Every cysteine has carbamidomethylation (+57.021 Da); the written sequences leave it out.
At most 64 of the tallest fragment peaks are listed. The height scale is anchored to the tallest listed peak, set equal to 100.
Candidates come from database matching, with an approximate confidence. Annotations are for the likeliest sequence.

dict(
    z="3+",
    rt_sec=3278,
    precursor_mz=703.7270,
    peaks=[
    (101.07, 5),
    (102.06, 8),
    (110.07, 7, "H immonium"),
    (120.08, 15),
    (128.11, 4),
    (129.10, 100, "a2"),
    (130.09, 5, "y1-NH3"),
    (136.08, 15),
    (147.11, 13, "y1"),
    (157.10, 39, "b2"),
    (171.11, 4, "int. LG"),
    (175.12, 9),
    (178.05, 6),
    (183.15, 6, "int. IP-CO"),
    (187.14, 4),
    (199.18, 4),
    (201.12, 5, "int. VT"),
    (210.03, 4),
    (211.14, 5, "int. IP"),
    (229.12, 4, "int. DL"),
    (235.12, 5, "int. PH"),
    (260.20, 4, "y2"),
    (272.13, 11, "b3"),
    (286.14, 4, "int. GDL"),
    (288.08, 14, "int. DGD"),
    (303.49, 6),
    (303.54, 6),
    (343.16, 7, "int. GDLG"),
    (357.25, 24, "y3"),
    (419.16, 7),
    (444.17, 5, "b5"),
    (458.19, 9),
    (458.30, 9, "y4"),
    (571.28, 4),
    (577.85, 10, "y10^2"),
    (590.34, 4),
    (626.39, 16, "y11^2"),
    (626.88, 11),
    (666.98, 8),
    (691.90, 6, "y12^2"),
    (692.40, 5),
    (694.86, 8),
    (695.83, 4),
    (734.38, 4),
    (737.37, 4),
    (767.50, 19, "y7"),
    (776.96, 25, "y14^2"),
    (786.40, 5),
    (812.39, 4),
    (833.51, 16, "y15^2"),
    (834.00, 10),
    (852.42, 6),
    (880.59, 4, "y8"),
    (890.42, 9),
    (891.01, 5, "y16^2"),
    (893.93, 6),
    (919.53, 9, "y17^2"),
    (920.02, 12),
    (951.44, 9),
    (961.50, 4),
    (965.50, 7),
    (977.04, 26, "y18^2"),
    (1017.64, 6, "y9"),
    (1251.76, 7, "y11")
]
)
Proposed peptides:
1. GVDGDLGIMPHHIPLVTPLK - secure
Modified residues: none
Molecular formula: C96H157N25O26S
Error: +6.6 ppm
Explained intensity: 65%
Backbone bonds with an ion: 15 of 19
Precursor neutral mass: 2108.159 Da
Residues the ladder does not order: G1-V2, G7-I8, P14-V16

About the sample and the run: The sample material stems from Cohnella sp. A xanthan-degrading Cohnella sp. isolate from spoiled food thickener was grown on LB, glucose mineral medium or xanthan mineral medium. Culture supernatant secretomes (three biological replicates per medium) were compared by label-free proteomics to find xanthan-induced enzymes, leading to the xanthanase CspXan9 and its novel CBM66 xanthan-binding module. Sample details: strain: 56 VKM B-36720; genome: JAZDQE000000000; material: culture supernatant (secretome); extract: in-gel tryptic digest. Digestion of the proteins employed trypsin. The mass spectrometer used was Q Exactive HF, with HCD as the fragmentation method.